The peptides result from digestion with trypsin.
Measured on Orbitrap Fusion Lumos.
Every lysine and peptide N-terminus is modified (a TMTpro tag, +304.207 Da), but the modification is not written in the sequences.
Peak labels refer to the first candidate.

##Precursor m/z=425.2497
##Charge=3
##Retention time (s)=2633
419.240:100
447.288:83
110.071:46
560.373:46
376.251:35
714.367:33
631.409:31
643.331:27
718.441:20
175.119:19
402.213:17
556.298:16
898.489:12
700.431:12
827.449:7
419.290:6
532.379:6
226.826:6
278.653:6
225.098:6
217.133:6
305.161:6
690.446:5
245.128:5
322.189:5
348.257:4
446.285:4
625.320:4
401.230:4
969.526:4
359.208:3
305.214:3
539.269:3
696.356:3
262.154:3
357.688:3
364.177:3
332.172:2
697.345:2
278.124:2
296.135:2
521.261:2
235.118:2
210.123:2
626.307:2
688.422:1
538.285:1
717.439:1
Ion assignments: 175.12 y1, 322.19 y2, 419.24 y3, 210.12 y3++, 556.30 y4, 278.65 y4++, 643.33 y5, 714.37 y6, 357.69 y6++, 827.45 y7, 898.49 y8, 376.25 b1, 447.29 b2, 560.37 b3, 631.41 b4, 718.44 b5, 305.16 y2-NH3, 401.23 y3-H2O, 402.21 y3-NH3, 538.29 y4-H2O, 539.27 y4-NH3, 625.32 y5-H2O, 626.31 y5-NH3, 696.36 y6-H2O, 697.35 y6-NH3, 700.43 b5-H2O, 348.26 a1, 419.29 a2, 532.38 a3, 690.45 a5, 217.13 internal-PF-CO, 225.10 internal-SH, 235.12 internal-HP, 245.13 internal-PF, 278.12 internal-ASH-H2O, 296.14 internal-ASH, 110.07 imm H, 305.21 cleaved tag
Hits:
* AAIASHPFR, probability 0.99
Molecular formula: C52[13C]7H93N15[15N]2O14 | Backbone bonds with an ion: 8 of 8 | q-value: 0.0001